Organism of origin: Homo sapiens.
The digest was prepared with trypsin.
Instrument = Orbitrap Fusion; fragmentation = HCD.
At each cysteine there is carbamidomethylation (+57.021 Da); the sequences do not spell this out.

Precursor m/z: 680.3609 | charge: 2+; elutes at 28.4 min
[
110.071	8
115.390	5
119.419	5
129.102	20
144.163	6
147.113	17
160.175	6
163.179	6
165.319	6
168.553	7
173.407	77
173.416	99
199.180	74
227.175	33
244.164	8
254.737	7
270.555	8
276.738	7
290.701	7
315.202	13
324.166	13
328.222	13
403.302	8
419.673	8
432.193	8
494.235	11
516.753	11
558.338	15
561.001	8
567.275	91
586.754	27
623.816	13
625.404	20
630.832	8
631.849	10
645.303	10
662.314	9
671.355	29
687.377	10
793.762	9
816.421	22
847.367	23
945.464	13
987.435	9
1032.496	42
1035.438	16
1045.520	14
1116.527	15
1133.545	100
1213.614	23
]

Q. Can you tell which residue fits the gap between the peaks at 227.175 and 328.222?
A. A gap of 101.047 fits threonine (T), residue mass 101.048.

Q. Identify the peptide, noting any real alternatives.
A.
  LITSEEERSPAK (confident, 99%)

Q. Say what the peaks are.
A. y1-H2O+ = 129.102 | y1+ = 147.113 | a2+ = 199.180 | b2+ = 227.175 | y3+ = 315.202 | b3+ = 328.222 | y9++ = 516.753 | y5+ = 558.338 | y10++ = 567.275 | y11++ = 623.816 | prec-H2O++ = 671.355 | y6+ = 687.377 | y7+ = 816.421 | y8+ = 945.464 | y9+ = 1032.496 | b9+ = 1045.520 | y10-NH3+ = 1116.527 | y10+ = 1133.545 | b11+ = 1213.614